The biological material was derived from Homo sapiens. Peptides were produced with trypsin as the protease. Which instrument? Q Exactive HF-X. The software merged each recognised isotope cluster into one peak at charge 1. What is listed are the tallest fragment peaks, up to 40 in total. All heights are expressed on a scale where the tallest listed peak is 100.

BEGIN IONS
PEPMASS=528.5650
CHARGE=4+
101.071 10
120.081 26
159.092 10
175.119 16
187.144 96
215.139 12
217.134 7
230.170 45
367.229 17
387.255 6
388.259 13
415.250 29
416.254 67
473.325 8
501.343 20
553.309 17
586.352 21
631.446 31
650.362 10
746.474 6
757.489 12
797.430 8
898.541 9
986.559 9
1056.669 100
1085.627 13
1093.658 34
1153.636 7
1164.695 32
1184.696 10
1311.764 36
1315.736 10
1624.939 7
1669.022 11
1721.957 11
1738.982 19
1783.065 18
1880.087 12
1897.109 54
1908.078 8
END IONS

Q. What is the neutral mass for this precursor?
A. Evaluating 4 × (m/z − 1.00728) gives 2110.231 Da.

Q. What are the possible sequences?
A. TLNNK[+229.1629]FASFIDK[+229.1629]VR
P(correct): 0.99

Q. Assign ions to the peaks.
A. 187.144 -> a2, 1897.109 -> y12, 230.170 -> tag ion, 1311.764 -> y9, 1093.658 -> y7, 1164.695 -> y8, 631.446 -> y3, 120.081 -> immonium F, 586.352 -> internal-NNK[+229.1629], 1783.065 -> y11, 553.309 -> b8++, 175.119 -> y1, 215.139 -> b2, 1880.087 -> y12-NH3, 1669.022 -> y10, 746.474 -> y4

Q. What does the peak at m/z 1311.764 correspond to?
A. m/z 1311.764 represents y9, namely the last 9 residues (FASFIDKVR), charge 1+.

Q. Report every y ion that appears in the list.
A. y1, y3, y4, y7, y8, y9, y10, y11 and y12.